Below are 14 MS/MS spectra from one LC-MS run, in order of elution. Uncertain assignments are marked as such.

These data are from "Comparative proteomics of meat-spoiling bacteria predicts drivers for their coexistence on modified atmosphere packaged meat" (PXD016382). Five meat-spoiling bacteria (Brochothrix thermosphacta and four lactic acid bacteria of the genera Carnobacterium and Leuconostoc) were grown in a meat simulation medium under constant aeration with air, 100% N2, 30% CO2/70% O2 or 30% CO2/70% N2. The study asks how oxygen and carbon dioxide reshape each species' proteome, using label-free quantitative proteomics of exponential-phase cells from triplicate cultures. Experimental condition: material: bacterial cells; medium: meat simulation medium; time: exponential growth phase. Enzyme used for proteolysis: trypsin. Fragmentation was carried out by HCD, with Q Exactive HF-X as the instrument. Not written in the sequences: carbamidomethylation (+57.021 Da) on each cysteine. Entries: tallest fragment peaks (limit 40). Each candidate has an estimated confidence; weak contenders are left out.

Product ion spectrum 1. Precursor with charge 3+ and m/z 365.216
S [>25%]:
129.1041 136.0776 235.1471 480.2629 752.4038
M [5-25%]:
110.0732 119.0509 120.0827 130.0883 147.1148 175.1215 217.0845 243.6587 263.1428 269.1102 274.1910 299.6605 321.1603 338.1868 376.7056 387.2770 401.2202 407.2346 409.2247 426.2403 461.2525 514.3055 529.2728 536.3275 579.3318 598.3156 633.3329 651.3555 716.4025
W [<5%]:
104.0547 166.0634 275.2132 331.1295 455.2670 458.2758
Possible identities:
* SKGQIVAAYR with an M+1 precursor	99%
Peak identities: 136.0776 Imm-Y | 175.1215 y1 | 321.1603 y2-NH3 | 338.1868 y2 | 401.2202 b4 | 409.2247 y3 | 480.2629 y4 | 514.3055 b5 | 579.3318 y5

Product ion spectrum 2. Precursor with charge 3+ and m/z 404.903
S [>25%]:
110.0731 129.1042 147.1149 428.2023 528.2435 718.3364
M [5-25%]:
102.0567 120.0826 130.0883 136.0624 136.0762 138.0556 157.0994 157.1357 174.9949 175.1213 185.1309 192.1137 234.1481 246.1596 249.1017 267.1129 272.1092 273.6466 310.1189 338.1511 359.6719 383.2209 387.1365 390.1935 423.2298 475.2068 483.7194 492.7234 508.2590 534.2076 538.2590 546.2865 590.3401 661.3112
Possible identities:
* KHGILNSDISK with an M+1 precursor	40%
* something else	60%
Peak identities: 110.0731 Imm-H | 130.0883 y1-NH3 | 147.1149 y1 | 234.1481 y2

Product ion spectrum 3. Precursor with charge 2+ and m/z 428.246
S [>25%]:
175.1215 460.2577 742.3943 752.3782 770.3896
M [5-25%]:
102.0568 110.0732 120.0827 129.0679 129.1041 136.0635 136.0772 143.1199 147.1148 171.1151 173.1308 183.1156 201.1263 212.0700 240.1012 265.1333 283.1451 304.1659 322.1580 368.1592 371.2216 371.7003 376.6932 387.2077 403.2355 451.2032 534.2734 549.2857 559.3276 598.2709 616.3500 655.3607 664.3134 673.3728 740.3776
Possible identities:
* LS(-18.01)GGVGVER	60%
* IS(-18.01)GGVGVER	30%
Mass alone cannot separate the I and L versions.
Peak identities under the best match: 102.0568 Imm-E | 175.1215 y1 | 183.1156 b2 | 283.1451 internal-S(-18.01)GGV | 304.1659 y2 | 371.7003 y8++ | 403.2355 y3 | 460.2577 y4 | 559.3276 y5 | 616.3500 y6 | 655.3607 y7-H2O | 673.3728 y7 | 742.3943 y8

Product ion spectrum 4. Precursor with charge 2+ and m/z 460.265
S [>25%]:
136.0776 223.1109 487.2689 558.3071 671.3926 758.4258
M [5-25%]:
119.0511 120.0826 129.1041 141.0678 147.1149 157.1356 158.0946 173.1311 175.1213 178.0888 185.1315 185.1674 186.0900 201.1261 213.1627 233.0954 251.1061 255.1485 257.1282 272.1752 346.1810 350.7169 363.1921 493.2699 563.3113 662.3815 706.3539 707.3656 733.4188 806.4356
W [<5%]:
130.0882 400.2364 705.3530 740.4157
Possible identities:
* IVDVTGTSK	80%
* something else	20%
Peak identities: 129.1041 y1-H2O | 130.0882 y1-NH3 | 147.1149 y1 | 185.1674 a2 | 213.1627 b2 | 493.2699 y5 | 707.3656 y7 | 806.4356 y8

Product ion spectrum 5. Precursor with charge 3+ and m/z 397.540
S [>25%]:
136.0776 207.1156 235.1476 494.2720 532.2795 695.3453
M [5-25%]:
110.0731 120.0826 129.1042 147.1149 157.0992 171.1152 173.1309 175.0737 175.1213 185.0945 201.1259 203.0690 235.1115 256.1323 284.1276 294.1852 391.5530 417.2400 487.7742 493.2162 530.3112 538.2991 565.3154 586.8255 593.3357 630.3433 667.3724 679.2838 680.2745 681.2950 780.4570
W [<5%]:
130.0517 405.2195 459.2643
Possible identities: no reliable match

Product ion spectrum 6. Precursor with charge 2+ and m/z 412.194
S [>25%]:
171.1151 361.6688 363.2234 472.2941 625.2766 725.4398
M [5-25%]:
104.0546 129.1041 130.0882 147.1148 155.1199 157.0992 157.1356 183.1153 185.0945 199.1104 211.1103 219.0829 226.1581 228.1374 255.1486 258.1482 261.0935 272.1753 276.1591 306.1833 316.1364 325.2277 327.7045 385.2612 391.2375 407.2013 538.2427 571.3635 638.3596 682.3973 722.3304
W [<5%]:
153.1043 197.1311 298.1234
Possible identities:
* TPSMMEK	99%
Peak identities: 104.0546 Imm-M | 129.1041 y1-H2O | 130.0882 y1-NH3 | 147.1148 y1 | 157.0992 internal-PS-CO | 171.1151 a2 | 185.0945 internal-PS | 199.1104 b2 | 219.0829 internal-SM | 258.1482 a3 | 261.0935 internal-ME | 276.1591 y2 | 298.1234 internal-PSM-H2O | 316.1364 internal-PSM | 361.6688 y6++ | 407.2013 y3 | 538.2427 y4 | 625.2766 y5 | 722.3304 y6

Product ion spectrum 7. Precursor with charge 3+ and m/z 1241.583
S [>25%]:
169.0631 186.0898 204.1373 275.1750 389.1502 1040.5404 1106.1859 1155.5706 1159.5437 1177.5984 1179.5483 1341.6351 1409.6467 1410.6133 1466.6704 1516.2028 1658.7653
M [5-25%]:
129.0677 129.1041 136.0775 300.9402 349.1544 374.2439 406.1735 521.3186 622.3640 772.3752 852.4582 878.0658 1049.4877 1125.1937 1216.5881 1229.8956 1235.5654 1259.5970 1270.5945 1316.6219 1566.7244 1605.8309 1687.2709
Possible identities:
* GQYGPSTVNGENSLGYREEENVADDSTTETFVAGK with an M+1 precursor	99%
Peak identities: 129.0677 internal-AG | 129.1041 y1-H2O | 136.0775 Imm-Y | 169.0631 b2-NH3 | 186.0898 b2 | 204.1373 y2 | 275.1750 y3 | 349.1544 b3 | 374.2439 y4 | 389.1502 b4-NH3 | 406.1735 b4 | 521.3186 y5 | 622.3640 y6 | 772.3752 b8-H2O | 852.4582 y8 | 1040.5404 y10 | 1049.4877 y19++ | 1125.1937 y32+++ | 1155.5706 y11 | 1159.5437 y21++ | 1179.5483 y33+++ | 1235.5654 prec-NH3+++ | 1259.5970 y23++ | 1270.5945 y12 | 1316.6219 y24++ | 1341.6351 y13 | 1409.6467 y26++ | 1466.6704 y27++ | 1516.2028 y28++ | 1566.7244 y29++ | 1658.7653 y31++ | 1687.2709 y32++

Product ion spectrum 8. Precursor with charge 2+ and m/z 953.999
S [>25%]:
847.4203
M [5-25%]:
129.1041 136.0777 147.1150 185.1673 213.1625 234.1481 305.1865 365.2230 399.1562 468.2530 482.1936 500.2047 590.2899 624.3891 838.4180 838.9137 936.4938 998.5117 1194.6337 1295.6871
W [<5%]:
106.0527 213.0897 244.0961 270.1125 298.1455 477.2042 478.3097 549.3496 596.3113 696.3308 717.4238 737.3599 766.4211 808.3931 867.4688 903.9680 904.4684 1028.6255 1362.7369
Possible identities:
* VLPN(+0.98)GETPVMTGIQYASK with an M+1 precursor	90%
Peak identities: 129.1041 y1-H2O | 136.0777 Imm-Y | 147.1150 y1 | 185.1673 a2 | 213.0897 internal-PN(+0.98) | 213.1625 b2 | 234.1481 y2 | 270.1125 internal-PN(+0.98)G | 305.1865 y3 | 399.1562 internal-PN(+0.98)GE | 468.2530 y4 | 500.2047 internal-PN(+0.98)GET | 596.3113 y5 | 766.4211 y7 | 838.4180 y16-H2O++ | 838.9137 y16-NH3++ | 847.4203 y16++ | 867.4688 y8 | 903.9680 y17++ | 904.4684 y17++ M+1 | 998.5117 y9 | 1194.6337 y11 | 1295.6871 y12

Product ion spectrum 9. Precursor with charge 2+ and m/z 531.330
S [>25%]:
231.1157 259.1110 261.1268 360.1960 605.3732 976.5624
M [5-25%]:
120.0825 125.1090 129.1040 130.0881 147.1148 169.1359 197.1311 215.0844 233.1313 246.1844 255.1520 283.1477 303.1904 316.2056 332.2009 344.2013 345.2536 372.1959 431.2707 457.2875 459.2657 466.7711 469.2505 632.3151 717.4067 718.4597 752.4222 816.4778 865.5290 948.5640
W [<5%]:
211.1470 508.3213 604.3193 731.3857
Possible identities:
* LT(-18.01)FLPYVVK	90%
Peak identities: 120.0825 Imm-F | 129.1040 y1-H2O | 130.0881 y1-NH3 | 147.1148 y1 | 169.1359 a2 | 197.1311 b2 | 211.1470 internal-LP | 231.1157 internal-T(-18.01)F | 233.1313 internal-PY-CO | 246.1844 y2 | 261.1268 internal-PY | 303.1904 y5++ | 316.2056 a3 | 344.2013 b3 | 345.2536 y3 | 360.1960 internal-PYV | 457.2875 b4 | 459.2657 internal-PYVV | 508.3213 y4 | 605.3732 y5 | 717.4067 b6 | 718.4597 y6 | 816.4778 b7 | 865.5290 y7 | 948.5640 y8

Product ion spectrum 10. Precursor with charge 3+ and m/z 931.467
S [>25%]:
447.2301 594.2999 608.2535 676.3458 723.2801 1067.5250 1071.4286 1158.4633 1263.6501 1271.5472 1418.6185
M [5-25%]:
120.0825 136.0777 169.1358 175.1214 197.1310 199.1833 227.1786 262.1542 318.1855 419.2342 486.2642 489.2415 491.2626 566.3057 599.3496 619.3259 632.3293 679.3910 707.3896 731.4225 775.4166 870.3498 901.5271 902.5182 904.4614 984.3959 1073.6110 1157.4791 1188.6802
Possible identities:
* IISGDLPSDWN(+0.98)SELPVYEVGQSAASR with an M+1 precursor	65%
* IISGDLPSDWNSELPVYEVGQSAASR with an M+2 precursor	25%
The extra dalton could be deamidation or an isotope peak.
Peak identities under the best match: 136.0777 Imm-Y | 175.1214 y1 | 199.1833 a2 | 227.1786 b2 | 262.1542 y2 | 486.2642 b5 | 489.2415 internal-PVYE | 491.2626 y5 | 599.3496 b6 | 619.3259 y6 | 632.3293 y12++ | 676.3458 y7 | 775.4166 y8 | 904.4614 y9 | 1067.5250 y10 | 1263.6501 y12

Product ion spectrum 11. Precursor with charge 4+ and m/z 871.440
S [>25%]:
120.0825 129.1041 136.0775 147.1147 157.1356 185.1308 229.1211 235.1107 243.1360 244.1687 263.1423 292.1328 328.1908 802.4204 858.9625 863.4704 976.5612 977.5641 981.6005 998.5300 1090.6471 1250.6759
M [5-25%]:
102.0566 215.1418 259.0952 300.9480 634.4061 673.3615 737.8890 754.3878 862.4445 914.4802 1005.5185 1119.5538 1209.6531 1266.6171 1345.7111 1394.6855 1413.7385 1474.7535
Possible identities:
* AIIEEANKEFAEEYQ(+0.98)IEESNYPHIFNLLK	40%
* AIIEEANKEFAEEYQIEESNYPHIFNLLK with an M+1 precursor	25%
* AIIEEAN(+0.98)KEFAEEYQIEESNYPHIFNLLK	25%
The extra dalton could be deamidation or an isotope peak.
Peak identities under the best match: 102.0566 Imm-E | 120.0825 Imm-F | 129.1041 y1-H2O | 136.0775 Imm-Y | 147.1147 y1 | 157.1356 a2 | 185.1308 b2 | 215.1418 internal-IE-CO | 243.1360 internal-IE | 244.1687 y4++ | 259.0952 internal-EE | 634.4061 y5 | 802.4204 y13++ | 858.9625 y14++ | 914.4802 y15-H2O++ | 981.6005 y8 | 998.5300 b9

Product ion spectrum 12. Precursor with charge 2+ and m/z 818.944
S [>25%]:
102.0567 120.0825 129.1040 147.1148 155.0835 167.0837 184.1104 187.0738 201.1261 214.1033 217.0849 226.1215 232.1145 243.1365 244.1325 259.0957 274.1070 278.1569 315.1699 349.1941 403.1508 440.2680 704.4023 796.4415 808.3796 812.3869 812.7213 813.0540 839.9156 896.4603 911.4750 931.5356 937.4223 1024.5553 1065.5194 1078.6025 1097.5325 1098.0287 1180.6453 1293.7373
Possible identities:
* EVSELFNLSIDTLR with an M+1 precursor	60%
* ELQQNKKEYESLK	5%
* something else	35%
Different peptides fit this precursor.
Peak identities under the best match: 102.0567 a1 | 120.0825 Imm-F | 201.1261 a2 | 704.4023 y6 | 931.5356 y8 | 1078.6025 y9

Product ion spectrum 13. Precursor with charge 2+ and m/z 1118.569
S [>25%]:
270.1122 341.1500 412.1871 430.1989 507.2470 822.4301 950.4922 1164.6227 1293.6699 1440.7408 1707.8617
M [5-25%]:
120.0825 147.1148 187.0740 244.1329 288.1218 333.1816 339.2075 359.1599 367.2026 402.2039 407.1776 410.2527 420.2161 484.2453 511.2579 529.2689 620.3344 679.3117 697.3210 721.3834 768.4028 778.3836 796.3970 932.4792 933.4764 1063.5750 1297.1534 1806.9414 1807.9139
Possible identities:
* DATAAVD(-18.01)AVFETIQTTLSSGEK	90%
Peak identities: 120.0825 Imm-F | 147.1148 y1 | 187.0740 b2 | 244.1329 internal-ATA | 270.1122 b3-H2O | 288.1218 b3 | 333.1816 y3 | 341.1500 b4-H2O | 359.1599 b4 | 367.2026 internal-VD(-18.01)AV | 402.2039 y4-H2O | 412.1871 b5-H2O | 420.2161 y4 | 430.1989 b5 | 507.2470 y5 | 511.2579 b6-H2O | 529.2689 b6 | 620.3344 y6 | 679.3117 b8-H2O | 697.3210 b8 | 721.3834 y7 | 768.4028 a9 | 778.3836 b9-H2O | 796.3970 b9 | 822.4301 y8 | 932.4792 y9-H2O | 950.4922 y9 | 1063.5750 y10 | 1164.6227 y11 | 1293.6699 y12 | 1440.7408 y13 | 1707.8617 y16 | 1806.9414 y17

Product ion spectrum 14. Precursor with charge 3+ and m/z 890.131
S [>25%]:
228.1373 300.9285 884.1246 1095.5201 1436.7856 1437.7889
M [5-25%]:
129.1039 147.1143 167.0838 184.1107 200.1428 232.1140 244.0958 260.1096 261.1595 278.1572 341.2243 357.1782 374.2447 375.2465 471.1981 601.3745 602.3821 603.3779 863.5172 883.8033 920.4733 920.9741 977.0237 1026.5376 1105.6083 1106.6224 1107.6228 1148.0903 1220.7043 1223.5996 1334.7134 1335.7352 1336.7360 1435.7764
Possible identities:
* QMLDQVLDIFQIKPDYDLDVMK with an M+1 precursor	90%
Peak identities: 129.1039 y1-H2O | 147.1143 y1 | 232.1140 a2 | 260.1096 b2 | 278.1572 y2 | 341.2243 internal-QVL | 357.1782 internal-LDQ | 471.1981 b4-NH3 | 883.8033 prec-H2O+++ | 884.1246 prec-NH3+++ | 920.4733 y15++ | 920.9741 y15++ M+1 | 977.0237 y16++ | 1026.5376 y17++ | 1095.5201 y9 | 1148.0903 y19++ | 1223.5996 y10